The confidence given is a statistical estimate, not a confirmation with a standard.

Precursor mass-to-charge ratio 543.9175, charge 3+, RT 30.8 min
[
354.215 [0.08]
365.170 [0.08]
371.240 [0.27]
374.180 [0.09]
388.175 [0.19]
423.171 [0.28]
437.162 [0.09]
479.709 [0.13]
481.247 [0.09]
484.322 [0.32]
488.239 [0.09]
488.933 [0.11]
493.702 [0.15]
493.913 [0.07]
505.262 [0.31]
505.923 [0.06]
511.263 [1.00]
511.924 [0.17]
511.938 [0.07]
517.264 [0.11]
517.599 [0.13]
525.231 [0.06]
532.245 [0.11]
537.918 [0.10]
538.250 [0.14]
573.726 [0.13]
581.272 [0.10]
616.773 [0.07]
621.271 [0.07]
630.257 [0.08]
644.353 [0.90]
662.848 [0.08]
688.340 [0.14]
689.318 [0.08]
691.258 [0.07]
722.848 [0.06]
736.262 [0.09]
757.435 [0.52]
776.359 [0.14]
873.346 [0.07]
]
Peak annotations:
* 371.240 = y3
* 484.322 = y4
* 644.353 = y5
* 757.435 = y6
* 736.262 = b6
* 437.162 = b7++
* 493.702 = b8++
* 573.726 = b9++
* 630.257 = b10++
* 354.215 = y3-NH3
* 581.272 = b5-H3PO4
* 388.175 = b7-H3PO4++
* 621.271 = b10-H2O++
* 511.263 = precursor-H3PO4+++
* 537.918 = precursor-H2O+++
* 538.250 = precursor-NH3+++
Peptide: PERS[+79.9663]EGHLC[+57.0215]LPVR
Estimated probability: 99%
Could also be: none close
Modifications: phosphorylation on S4 and carbamidomethylation on C9; Chemical formula: C65H109N22O23PS; Precursor mass error: -11.5 ppm; Explained intensity: 61%; Backbone bonds with an ion: 5 of 12; Source protein: NAD kinase 2, mitochondrial (NADK2, Q4G0N4); Protein's organism: Homo sapiens

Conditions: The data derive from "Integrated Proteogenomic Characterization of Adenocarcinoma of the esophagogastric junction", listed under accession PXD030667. The biological material was derived from Homo sapiens. The proteins had been digested by trypsin. Mass spectrometer: autoflex.